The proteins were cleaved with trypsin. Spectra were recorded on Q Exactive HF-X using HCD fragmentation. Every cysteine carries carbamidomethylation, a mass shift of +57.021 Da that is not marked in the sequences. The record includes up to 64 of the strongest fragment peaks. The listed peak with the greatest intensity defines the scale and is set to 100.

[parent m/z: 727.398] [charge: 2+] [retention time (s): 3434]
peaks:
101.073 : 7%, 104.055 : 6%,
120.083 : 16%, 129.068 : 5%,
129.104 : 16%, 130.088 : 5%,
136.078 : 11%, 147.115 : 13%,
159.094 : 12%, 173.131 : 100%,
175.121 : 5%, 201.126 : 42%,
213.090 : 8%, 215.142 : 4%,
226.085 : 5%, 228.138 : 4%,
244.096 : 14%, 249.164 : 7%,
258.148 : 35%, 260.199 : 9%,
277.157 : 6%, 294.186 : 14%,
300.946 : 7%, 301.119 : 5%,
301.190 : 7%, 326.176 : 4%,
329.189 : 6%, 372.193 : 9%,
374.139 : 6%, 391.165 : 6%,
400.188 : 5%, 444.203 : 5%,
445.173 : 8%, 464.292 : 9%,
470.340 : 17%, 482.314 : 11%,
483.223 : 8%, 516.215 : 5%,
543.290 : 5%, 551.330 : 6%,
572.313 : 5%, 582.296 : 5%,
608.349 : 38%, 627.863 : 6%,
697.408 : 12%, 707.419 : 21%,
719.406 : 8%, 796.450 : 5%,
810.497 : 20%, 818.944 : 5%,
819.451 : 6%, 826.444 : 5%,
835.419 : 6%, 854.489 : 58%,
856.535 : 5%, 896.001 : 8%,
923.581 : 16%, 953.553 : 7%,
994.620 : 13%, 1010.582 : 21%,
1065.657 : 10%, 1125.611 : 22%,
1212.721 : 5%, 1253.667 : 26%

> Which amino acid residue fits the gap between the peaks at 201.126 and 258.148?
That is a gap of 57.022, so it matches glycine (G) (residue mass 57.021).

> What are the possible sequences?
- SLGADGVFVGSGIFK (confidence 99%)

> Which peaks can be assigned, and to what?
173.13: a2 | 854.49: y8 | 201.13: b2 | 608.35: y6 | 258.15: b3 | 1253.67: y13 | 1125.61: y11 | 1010.58: y10 | 707.42: y7 | 120.08: immonium F | 129.10: y1-H2O | 244.10: internal-GAD | 294.19: y2 | 147.12: y1 | 464.29: y4 | 483.22: b6-H2O | 301.19: a4 | 953.55: y9 | 101.07: internal-GA-CO | 277.16: y2-NH3 | 551.33: y5 | 329.19: b4 | 129.07: internal-GA | 130.09: y1-NH3 | 301.12: internal-GADG | 582.30: b7-H2O

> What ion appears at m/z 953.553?
m/z 953.553: y9, the last 9 residues (VFVGSGIFK), charge 1+.